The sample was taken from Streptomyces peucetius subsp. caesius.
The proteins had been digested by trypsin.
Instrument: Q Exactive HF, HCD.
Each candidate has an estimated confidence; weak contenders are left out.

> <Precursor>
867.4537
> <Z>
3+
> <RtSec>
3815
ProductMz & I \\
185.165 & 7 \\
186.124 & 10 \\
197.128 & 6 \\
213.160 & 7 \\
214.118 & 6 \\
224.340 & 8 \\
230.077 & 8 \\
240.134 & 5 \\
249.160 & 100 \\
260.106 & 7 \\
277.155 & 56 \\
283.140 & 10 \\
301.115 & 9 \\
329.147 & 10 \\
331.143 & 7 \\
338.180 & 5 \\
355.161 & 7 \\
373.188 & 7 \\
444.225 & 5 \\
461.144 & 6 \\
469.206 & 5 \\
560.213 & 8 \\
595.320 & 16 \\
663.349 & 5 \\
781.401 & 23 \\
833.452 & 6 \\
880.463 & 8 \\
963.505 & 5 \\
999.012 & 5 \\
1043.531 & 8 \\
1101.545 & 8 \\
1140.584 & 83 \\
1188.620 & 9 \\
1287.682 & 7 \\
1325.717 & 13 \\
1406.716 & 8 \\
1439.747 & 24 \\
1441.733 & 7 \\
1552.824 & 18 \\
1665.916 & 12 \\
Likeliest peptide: YLVNDAC[Carbamidomethyl]VLLNK[Carbamidomethyl]PYVWGSIYR (prob. 90%)
Modifications: carbamidomethylation on C7 and carbamidomethylation on K12
Bond coverage: 11 of 20
Protein match: Adenylyltransferase/sulfurtransferase MoeZ (moeZ, A0ABY6IB72)
Neutral mass: 2599.339 Da
Fragment ions: 249.16: a2, 1140.58: y9, 277.16: b2, 1439.75: y11, 781.40: y6, 1552.82: y12, 595.32: y5, 1325.72: y10, 1665.92: y13, 186.12: int VN-CO, 329.15: int VND, 301.12: int NDA, 230.08: int ND, 880.46: y7, 1043.53: y8, 373.19: int C[Carbamidomethyl]VL, 213.16: int LV, 185.17: int LV-CO, 331.14: int AC[Carbamidomethyl]V, 260.11: int C[Carbamidomethyl]V, 461.14: int NDAC[Carbamidomethyl], 833.45: y13(2+), 214.12: int VN, 663.35: y10(2+), 444.23: int AC[Carbamidomethyl]VL, 338.18: y2